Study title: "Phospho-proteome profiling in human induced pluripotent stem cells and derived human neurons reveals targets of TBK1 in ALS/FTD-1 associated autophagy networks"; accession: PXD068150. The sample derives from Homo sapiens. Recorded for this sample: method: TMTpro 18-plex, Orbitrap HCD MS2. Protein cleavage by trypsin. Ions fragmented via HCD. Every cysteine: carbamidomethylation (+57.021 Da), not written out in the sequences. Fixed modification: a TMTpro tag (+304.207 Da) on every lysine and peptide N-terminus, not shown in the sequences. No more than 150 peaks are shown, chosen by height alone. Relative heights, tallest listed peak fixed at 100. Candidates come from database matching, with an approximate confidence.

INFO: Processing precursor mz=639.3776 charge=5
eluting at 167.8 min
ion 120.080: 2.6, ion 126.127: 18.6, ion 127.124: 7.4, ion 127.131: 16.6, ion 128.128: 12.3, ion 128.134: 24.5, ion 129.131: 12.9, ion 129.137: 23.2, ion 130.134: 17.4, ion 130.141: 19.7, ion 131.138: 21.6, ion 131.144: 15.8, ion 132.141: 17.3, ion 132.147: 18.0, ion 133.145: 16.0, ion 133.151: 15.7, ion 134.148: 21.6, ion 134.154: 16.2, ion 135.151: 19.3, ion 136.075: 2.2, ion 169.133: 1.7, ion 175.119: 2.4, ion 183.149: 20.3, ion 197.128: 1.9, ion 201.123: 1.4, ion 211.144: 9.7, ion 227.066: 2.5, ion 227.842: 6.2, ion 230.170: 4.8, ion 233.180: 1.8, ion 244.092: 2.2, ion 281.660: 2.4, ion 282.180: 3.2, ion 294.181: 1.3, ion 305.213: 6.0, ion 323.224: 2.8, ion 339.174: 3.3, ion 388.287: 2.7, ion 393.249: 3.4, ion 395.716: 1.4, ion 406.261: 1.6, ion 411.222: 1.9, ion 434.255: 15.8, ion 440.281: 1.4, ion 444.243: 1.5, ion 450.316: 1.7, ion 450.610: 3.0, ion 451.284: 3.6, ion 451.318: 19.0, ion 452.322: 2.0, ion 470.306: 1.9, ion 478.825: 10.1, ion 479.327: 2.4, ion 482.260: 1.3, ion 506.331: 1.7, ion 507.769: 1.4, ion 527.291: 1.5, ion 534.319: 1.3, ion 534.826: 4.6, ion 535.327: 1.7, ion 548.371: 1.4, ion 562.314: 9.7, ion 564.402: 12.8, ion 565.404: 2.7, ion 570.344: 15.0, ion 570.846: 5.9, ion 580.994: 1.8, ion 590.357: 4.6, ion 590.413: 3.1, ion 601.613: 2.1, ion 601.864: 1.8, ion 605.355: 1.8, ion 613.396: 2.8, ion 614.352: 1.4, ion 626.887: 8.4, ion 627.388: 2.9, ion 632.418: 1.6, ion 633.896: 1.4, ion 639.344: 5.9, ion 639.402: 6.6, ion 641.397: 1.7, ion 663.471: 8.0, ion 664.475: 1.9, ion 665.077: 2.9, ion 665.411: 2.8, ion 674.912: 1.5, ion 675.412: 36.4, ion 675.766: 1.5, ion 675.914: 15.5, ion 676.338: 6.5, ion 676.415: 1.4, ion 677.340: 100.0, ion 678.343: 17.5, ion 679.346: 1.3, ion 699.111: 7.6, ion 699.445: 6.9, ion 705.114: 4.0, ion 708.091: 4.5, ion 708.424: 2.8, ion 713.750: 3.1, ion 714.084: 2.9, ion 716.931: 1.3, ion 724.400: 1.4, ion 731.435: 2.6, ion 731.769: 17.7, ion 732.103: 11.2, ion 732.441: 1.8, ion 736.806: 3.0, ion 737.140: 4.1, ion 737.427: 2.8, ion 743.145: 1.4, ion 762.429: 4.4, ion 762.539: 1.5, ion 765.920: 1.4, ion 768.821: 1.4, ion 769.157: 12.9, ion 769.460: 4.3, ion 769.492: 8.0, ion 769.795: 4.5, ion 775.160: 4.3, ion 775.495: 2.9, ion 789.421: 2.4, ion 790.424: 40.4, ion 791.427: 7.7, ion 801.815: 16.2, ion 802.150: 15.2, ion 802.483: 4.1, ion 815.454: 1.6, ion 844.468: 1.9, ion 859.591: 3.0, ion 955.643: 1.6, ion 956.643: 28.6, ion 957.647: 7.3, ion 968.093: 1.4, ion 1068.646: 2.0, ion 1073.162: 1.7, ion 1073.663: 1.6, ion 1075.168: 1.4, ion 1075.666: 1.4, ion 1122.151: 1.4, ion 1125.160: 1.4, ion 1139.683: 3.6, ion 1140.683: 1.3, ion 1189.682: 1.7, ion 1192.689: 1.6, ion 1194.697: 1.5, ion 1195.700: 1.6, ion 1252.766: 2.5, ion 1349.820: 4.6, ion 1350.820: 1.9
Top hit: EQDLPLAEAVRPKT(+79.97)PPVVIK [99%]
Modified residues: phosphorylation on T14; Elemental formula: C124[13C]21H246N29[15N]6O41P; Precursor error: +0.4 ppm; Matched intensity: 71%; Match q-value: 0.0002; Protein match: Synapse-associated protein 1 (SYAP1, Q96A49); Position in protein: 235-254; Precursor neutral mass: 3191.852 Da; Order not fixed by the main ion series: V10-T14
Peak assignments: {"126.127": "tag reporter", "127.124": "tag reporter", "127.131": "tag reporter", "128.128": "tag reporter", "128.134": "tag reporter", "129.131": "tag reporter", "129.137": "tag reporter", "130.134": "tag reporter", "130.141": "tag reporter", "131.138": "tag reporter", "131.144": "tag reporter", "132.141": "tag reporter", "132.147": "tag reporter", "133.145": "tag reporter", "133.151": "tag reporter", "134.148": "tag reporter", "134.154": "tag reporter", "135.151": "tag reporter", "169.133": "int(PV-CO)", "183.149": "int(LP-CO)", "197.128": "int(PV)", "211.144": "int(LP)", "244.092": "int(QD)", "282.180": "int(PLA)", "294.181": "int(PPV)", "305.213": "cleaved tag", "393.249": "int(PPVV)", "406.261": "a1+", "411.222": "int(PLAE)", "434.255": "b1+", "451.318": "y1+", "452.322": "y1+ M+1", "478.825": "y6++", "479.327": "y6++ M+1", "482.260": "int(PLAEA)", "506.331": "int(PPVVI)", "534.319": "a2+", "562.314": "b2+", "564.402": "y2+", "565.404": "y2+ M+1", "641.397": "y11+++", "663.471": "y3+", "664.475": "y3+ M+1", "665.077": "y12+++", "665.411": "y12+++ M+1", "677.340": "b3+", "678.343": "b3+ M+1", "679.346": "b3+ M+2", "708.091": "y13+++", "708.424": "y13+++ M+1", "731.769": "y14+++", "732.103": "y14+++ M+1", "732.441": "y14+++ M+2", "762.429": "a4+", "762.539": "y4+", "769.460": "y15+++", "769.795": "y15+++ M+1", "790.424": "b4+", "791.427": "b4+ M+1", "801.815": "y16+++", "802.150": "y16+++ M+1", "802.483": "y16+++ M+2", "859.591": "y5+", "956.643": "y6+", "957.647": "y6+ M+1"}